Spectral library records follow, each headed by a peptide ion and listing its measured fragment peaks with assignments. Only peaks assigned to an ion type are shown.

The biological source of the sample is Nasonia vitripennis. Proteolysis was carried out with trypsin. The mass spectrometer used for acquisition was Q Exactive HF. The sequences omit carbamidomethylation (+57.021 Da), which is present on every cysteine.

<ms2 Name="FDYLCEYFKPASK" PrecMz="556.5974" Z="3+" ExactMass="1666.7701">
<peaks>
<pt Mz="120.081" intensity="100" annotation="F immonium"/>
<pt Mz="129.102" intensity="19" annotation="y1-H2O"/>
<pt Mz="130.086" intensity="5" annotation="y1-NH3"/>
<pt Mz="133.043" intensity="5" annotation="C(cam) immonium"/>
<pt Mz="136.075" intensity="43" annotation="Y immonium"/>
<pt Mz="147.113" intensity="7" annotation="y1"/>
<pt Mz="234.144" intensity="7" annotation="y2"/>
<pt Mz="235.107" intensity="22" annotation="a2"/>
<pt Mz="249.159" intensity="17" annotation="internal YL-CO"/>
<pt Mz="251.102" intensity="12" annotation="internal DY-CO"/>
<pt Mz="262.084" intensity="3" annotation="internal CE-CO"/>
<pt Mz="263.102" intensity="15" annotation="b2"/>
<pt Mz="274.120" intensity="5" annotation="internal LC"/>
<pt Mz="276.170" intensity="3" annotation="internal FK"/>
<pt Mz="277.153" intensity="5" annotation="internal YL"/>
<pt Mz="279.097" intensity="12" annotation="internal DY"/>
<pt Mz="290.079" intensity="9" annotation="internal CE"/>
<pt Mz="384.223" intensity="4" annotation="y4-H2O"/>
<pt Mz="402.234" intensity="30" annotation="y4"/>
<pt Mz="437.184" intensity="3" annotation="internal YLC"/>
<pt Mz="453.142" intensity="7" annotation="internal CEY"/>
<pt Mz="530.333" intensity="8" annotation="y5"/>
<pt Mz="565.270" intensity="18" annotation="y9++"/>
<pt Mz="600.208" intensity="3" annotation="internal CEYF"/>
<pt Mz="621.813" intensity="10" annotation="y10++"/>
<pt Mz="677.398" intensity="10" annotation="y6"/>
<pt Mz="703.343" intensity="7" annotation="y11++"/>
<pt Mz="760.857" intensity="4" annotation="y12++"/>
<pt Mz="840.460" intensity="14" annotation="y7"/>
<pt Mz="969.503" intensity="13" annotation="y8"/>
<pt Mz="1129.534" intensity="16" annotation="y9"/>
<pt Mz="1242.618" intensity="3" annotation="y10"/>
</peaks>
</ms2>
Confidence in the match: high, 99%